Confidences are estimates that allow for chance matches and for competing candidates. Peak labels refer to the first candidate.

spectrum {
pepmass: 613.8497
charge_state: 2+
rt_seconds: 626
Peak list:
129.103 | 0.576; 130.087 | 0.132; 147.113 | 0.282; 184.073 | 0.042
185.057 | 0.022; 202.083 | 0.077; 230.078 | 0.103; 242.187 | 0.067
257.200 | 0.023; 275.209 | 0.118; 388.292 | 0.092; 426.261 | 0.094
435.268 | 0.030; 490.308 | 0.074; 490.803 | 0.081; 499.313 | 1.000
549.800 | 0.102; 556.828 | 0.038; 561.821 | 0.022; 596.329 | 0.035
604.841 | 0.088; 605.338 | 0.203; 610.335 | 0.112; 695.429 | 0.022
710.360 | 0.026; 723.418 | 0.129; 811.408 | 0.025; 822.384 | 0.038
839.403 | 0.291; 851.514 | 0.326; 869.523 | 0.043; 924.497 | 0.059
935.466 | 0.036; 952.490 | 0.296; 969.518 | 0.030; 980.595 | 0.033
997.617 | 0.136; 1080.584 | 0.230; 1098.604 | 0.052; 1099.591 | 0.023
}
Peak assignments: 147.113 -> y1 +K, 275.209 -> y2 +K, 388.292 -> y3 +L, 997.617 -> y8, 499.313 -> y8++, 556.828 -> y9++ +D, 230.078 -> b2 +ND, 710.360 -> b6, 839.403 -> b7 +E, 952.490 -> b8 +L, 1080.584 -> b9 +K, 129.103 -> y1-H2O, 130.087 -> y1-NH3, 257.200 -> y2-H2O, 980.595 -> y8-NH3, 490.308 -> y8-H2O++, 490.803 -> y8-NH3++, 822.384 -> b7-NH3, 935.466 -> b8-NH3, 202.083 -> a2, 811.408 -> a7, 924.497 -> a8, 604.841 -> precursor-H2O++, 605.338 -> precursor-NH3++, 242.187 -> int. LK, 610.335 -> int. PNRIE, 723.418 -> int. PNRIEL
Rank 1: NDPNRIELKK
Confidence in the match: 99%
PTMs: none | Theoretical neutral mass: 1225.6779 Da | Mass error: +5.7 ppm | Share of listed intensity explained: 84% | From protein: Large ribosomal subunit protein bL33 (rpmG, A0A1M6LZV6) | Residues: 25-34 | Order not shown by the fragments: P3-I6

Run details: Species: Desulfofundulus sp. TPOSR. Sample details: strain: TPOSR (DSM 110707); genome: GCF_011393055.1; material: cells; treatment: lactate (20 mM) as electron donor; time: mid-exponential phase. The protein sample was treated with trypsin for digestion. Mass spectrometer: Orbitrap Exploris 480. Fragmentation method: HCD.